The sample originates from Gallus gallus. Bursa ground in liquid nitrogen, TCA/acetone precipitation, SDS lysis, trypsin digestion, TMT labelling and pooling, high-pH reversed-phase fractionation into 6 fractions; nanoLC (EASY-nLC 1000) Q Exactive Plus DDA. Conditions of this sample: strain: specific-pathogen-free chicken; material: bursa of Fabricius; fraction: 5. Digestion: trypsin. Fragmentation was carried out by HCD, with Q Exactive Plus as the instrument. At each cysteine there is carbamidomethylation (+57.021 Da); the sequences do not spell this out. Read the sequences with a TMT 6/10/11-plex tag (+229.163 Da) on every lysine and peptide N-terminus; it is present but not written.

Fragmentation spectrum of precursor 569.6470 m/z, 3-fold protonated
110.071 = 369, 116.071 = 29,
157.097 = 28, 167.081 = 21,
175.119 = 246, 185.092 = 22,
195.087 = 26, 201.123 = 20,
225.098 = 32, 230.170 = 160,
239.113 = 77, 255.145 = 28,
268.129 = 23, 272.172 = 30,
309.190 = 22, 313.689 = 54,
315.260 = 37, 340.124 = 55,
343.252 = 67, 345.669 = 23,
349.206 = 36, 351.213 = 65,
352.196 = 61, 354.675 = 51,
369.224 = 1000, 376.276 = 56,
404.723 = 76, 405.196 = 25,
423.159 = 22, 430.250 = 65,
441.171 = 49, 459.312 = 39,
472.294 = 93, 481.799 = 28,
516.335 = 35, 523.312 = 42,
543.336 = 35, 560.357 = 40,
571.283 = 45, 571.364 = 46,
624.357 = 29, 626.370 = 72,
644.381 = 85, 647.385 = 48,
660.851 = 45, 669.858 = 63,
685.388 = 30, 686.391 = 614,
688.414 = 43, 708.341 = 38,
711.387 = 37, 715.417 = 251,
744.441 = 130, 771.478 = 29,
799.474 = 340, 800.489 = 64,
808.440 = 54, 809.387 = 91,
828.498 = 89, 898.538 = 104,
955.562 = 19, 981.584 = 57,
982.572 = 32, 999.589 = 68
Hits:
1. IEVDLVTHSDPPR	near certain, 99%
Modified residues: only the fixed ones; Chemical formula: C72[13C]4H124N19[15N]O24; Monoisotopic mass: 1705.9202 Da; Precursor mass error: -0.6 ppm; Matched intensity: 71%; Bonds covered: 11 of 12; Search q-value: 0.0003; Protein: Nuclear factor NF-kappa-B p100 subunit (NFKB2, P98150); Neutral mass: 1705.919 Da
Identified fragments: 110.07 [Imm-H], 175.12 [y1], 201.12 [int VT], 225.10 [int HS], 230.17 [tag ion], 239.11 [int TH], 255.15 [y2-NH3], 272.17 [y2], 315.26 [a1], 340.12 [int HSD], 343.25 [b1], 345.67 [y6-H2O++], 351.21 [y3-H2O], 352.20 [y3-NH3], 354.68 [y6++], 369.22 [y3], 405.20 [y7++], 441.17 [int THSD], 472.29 [b2], 571.28 [y5], 571.36 [b3], 660.85 [b10-H2O++], 669.86 [b10++], 686.39 [b4], 708.34 [y6], 771.48 [a5], 799.47 [b5], 809.39 [y7], 898.54 [b6], 981.58 [b7-H2O], 999.59 [b7]